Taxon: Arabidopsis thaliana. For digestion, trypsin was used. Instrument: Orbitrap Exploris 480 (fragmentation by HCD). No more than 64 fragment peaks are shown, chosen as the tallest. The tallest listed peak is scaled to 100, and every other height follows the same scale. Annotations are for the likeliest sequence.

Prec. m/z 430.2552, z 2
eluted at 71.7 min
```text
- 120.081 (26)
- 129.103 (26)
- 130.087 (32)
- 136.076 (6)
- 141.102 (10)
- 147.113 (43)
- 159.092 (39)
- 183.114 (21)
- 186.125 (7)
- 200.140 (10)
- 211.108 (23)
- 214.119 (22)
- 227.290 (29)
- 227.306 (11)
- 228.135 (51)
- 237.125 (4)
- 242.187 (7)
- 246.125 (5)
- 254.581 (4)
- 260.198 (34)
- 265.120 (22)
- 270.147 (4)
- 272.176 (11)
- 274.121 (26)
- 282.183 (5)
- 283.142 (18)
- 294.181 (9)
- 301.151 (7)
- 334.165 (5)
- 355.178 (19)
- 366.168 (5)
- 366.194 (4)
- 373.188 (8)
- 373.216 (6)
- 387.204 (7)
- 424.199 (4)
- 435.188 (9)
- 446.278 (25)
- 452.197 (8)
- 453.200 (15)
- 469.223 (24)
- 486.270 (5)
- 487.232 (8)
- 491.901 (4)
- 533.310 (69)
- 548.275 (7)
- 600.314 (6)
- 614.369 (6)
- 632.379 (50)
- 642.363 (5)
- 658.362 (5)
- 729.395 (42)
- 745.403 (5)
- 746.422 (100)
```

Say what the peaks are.
129.103  y1-H2O
130.087  y1-NH3
147.113  y1
159.092  immonium W
186.125  int NV-CO
200.140  a2
211.108  b2-NH3
214.119  int NV
228.135  b2
242.187  y2-H2O
246.125  int SW-CO
260.198  y2
274.121  int SW
283.142  int NVS-H2O
301.151  int NVS
355.178  int VSW-H2O
373.188  int VSW
387.204  int SWL
446.278  y3
486.270  int VSWL
487.232  int NVSW
533.310  y4
600.314  b5
614.369  y5-H2O
632.379  y5
729.395  y6-NH3
746.422  y6

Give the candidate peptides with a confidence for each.
INVSWLK (confidence 99%)

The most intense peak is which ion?
m/z 746.422 represents y6, namely the last 6 residues (NVSWLK), charge 1+.